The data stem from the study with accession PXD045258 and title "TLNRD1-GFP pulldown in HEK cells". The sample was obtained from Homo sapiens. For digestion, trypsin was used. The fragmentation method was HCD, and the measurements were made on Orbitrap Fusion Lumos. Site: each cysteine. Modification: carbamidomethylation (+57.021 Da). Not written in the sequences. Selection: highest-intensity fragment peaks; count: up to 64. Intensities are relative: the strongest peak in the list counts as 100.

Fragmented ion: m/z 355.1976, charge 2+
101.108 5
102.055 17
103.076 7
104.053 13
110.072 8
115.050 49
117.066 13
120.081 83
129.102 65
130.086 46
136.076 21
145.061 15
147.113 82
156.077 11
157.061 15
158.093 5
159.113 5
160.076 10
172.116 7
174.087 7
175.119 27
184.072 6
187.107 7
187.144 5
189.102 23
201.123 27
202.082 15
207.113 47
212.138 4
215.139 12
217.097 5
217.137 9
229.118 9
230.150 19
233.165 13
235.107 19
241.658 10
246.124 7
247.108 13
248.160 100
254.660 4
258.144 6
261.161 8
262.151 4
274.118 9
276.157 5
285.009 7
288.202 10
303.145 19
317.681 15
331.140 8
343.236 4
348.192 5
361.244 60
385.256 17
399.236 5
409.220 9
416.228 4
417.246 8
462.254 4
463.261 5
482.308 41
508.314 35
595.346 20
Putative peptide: GGSFITK, 98%
Mods: none | Calculated mass: 708.3806 Da | Precursor mass error: +0.0 ppm | Share of listed intensity explained: 65% | Cleavages seen: 5 of 6 | From protein: pre-rRNA 2'-O-ribose RNA methyltransferase FTSJ3 (FTSJ3, Q8IY81) | Location: 151-157 | Precursor neutral mass: 708.381 Da | Residues whose order the peaks leave open: none
Fragment annotation:
| m/z | ion |
|---|---|
| 248.160 | y2 |
| 120.081 | imm F |
| 147.113 | y1 |
| 129.102 | y1-H2O |
| 361.244 | y3 |
| 115.050 | b2 |
| 207.113 | int SF-CO |
| 130.086 | y1-NH3 |
| 508.314 | y4 |
| 595.346 | y5 |
| 235.107 | int SF |
| 230.150 | y2-H2O |
| 145.061 | int GS |
| 317.681 | y6-H2O(2+) |
| 202.082 | b3 |
| 233.165 | int FI-CO |
| 117.066 | int GS-CO |
| 215.139 | int IT |
| 331.140 | b4-H2O |
| 261.161 | int FI |
| 174.087 | a3 |
| 184.072 | b3-H2O |
| 217.097 | int SF-H2O |
| 187.144 | int IT-CO |
| 101.108 | imm K |
| 348.192 | int SFI |
| 343.236 | y3-H2O |
| 254.660 | y4(2+) |